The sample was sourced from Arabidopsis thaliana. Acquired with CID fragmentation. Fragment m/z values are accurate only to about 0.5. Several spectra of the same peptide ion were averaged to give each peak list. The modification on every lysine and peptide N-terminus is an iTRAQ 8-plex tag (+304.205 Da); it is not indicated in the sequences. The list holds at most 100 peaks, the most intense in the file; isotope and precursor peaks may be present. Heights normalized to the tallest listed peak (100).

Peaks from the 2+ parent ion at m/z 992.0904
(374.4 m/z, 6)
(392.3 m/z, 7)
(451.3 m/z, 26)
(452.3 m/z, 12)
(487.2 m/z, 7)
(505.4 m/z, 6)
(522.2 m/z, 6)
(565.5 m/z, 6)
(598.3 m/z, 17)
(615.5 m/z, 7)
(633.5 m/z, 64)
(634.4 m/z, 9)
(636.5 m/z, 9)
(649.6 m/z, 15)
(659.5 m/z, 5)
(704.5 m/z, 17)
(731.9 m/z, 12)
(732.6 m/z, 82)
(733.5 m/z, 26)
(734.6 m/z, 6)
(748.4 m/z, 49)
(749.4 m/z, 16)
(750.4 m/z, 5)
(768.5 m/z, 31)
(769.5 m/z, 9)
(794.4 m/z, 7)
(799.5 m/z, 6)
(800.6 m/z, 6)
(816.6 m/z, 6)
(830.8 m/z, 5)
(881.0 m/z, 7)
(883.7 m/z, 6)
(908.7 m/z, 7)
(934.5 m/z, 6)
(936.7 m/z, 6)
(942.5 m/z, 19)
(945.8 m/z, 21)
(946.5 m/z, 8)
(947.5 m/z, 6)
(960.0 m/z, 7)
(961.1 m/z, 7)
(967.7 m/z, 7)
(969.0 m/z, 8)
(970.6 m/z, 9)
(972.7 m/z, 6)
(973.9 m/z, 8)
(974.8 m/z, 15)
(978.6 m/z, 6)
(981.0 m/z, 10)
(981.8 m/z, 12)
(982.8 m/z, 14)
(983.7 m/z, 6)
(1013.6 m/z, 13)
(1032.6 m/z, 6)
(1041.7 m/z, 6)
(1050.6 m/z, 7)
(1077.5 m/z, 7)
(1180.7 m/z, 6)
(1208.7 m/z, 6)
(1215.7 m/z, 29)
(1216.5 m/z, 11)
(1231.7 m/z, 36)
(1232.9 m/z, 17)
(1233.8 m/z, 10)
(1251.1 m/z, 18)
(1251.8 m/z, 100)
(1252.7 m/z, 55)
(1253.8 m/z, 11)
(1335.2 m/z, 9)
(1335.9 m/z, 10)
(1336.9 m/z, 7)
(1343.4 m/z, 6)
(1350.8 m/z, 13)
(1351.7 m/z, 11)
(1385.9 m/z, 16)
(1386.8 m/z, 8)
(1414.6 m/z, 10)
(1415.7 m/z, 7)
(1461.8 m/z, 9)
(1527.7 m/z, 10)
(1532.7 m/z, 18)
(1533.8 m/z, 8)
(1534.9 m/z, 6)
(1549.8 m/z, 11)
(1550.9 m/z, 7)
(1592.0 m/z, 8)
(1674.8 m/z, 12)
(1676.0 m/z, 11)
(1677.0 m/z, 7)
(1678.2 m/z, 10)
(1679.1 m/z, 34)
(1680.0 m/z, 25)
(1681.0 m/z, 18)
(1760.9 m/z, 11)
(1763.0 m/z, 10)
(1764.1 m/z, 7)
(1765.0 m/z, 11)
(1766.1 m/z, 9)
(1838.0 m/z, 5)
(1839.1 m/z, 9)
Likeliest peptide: SLQVPIASDAVFK
Est. probability: 99%
Modifications: only the fixed ones
Intensity explained: 47%
Cleavages seen: 10 of 12
Residues whose order the peaks leave open: P5-I6, A10-V11
Assignments:
392.3	b1
451.3	y1
487.2	b2-H2O
505.4	b2
598.3	y2
615.5	b3-H2O
633.5	b3
634.4	b3 isotope
704.5	a4
732.6	b4
733.5	b4 isotope
768.5	y4
769.5	y4 isotope
883.7	y5
942.5	b6
970.6	y6
1013.6	b7
1041.7	y7
1215.7	b9
1216.5	b9 isotope
1251.8	y9
1252.7	y9 isotope
1350.8	y10
1351.7	y10 isotope
1385.9	b11
1386.8	b11 isotope
1461.8	y11-NH3
1532.7	b12
1533.8	b12 isotope
1592.0	y12